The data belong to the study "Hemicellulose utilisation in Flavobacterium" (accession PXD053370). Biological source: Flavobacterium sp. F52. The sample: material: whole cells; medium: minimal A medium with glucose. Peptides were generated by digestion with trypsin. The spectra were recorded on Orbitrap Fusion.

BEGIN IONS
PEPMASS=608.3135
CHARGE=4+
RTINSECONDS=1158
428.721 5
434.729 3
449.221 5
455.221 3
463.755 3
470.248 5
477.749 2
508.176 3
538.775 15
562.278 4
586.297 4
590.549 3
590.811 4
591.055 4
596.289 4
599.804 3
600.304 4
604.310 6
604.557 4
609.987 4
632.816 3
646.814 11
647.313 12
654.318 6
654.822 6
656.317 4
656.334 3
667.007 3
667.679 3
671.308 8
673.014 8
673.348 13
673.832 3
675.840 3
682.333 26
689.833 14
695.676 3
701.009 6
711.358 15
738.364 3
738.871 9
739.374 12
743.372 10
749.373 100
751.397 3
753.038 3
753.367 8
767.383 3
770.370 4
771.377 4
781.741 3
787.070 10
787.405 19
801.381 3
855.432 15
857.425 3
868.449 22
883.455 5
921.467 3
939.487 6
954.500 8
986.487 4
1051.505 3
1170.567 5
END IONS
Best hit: ALNDGRIDVIATDHAPHTKEEK (99%)
Formula: C103H168N32O36 | Precursor error: -2.1 ppm
Identified fragments:
mz,ion
868.45,y7
434.73,y7++
939.49,y8
470.25,y8++
538.78,y9++
596.29,y10++
646.81,y11++
682.33,y12++
455.22,y12+++
738.87,y13++
673.01,y18+++
711.36,y19+++
749.37,y20+++
562.28,y20++++
787.07,y21+++
590.55,y21++++
855.43,b8
954.50,b9
477.75,b9++
921.47,y8-H2O
647.31,y11++ isotope
673.35,y18+++ isotope
739.37,y13++ isotope
787.41,y21+++ isotope